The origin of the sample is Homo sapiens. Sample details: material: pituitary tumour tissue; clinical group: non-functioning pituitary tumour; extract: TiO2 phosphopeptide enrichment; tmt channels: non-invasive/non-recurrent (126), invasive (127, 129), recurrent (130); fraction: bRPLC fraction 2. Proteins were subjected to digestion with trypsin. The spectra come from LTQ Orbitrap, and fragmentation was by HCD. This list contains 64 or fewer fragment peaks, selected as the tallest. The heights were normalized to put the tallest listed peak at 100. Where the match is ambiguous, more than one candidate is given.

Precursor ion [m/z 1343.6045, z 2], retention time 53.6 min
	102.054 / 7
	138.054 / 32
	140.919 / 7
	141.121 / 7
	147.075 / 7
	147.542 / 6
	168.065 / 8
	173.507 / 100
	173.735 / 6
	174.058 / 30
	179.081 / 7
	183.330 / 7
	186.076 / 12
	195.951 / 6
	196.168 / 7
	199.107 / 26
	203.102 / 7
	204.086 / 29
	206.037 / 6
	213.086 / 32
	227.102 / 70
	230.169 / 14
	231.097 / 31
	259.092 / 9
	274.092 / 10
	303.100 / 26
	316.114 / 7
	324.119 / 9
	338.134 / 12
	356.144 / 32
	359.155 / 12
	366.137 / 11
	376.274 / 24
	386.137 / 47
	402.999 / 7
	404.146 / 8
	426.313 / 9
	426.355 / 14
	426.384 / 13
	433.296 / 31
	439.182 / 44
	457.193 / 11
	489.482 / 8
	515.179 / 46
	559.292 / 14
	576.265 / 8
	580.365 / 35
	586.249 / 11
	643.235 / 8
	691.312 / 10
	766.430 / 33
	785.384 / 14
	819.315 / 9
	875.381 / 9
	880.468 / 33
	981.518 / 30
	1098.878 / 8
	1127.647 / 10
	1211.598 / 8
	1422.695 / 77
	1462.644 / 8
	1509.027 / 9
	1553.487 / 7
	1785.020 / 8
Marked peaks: 376.274 -> y1 +K[TMT6plex] | 433.296 -> y2 +G | 580.365 -> y3 +F | 766.430 -> y5 +GE | 880.468 -> y6 +N | 981.518 -> y7 +T | 1211.598 -> y9 +TE | 1422.695 -> y11 +PN | 785.384 -> y12 2+ +F | 174.058 -> b1 +[Acetyl]-M | 303.100 -> b2 +E | 404.146 -> b3 +T | 386.137 -> b3-H2O | 515.179 -> b4-H2O | 643.235 -> b5-H2O | 338.134 -> int PEE-H2O | 356.144 -> int PEE | 359.155 -> int TEQ | 457.193 -> int PEET | 102.054 -> imm E | 230.169 -> cleaved tag
Assignment: [Acetyl]-METEQPEETFPNTETNGEFGK[TMT6plex]
Assignment confidence: almost certain, 99%
Elemental formula: C112[13C]4H173N26[15N]O44S
Theoretical neutral mass: 2685.1955 Da
Mass error: -0.4 ppm
Share of listed intensity explained: 45%
Cleavages seen: 12 of 20
Taxon: Homo sapiens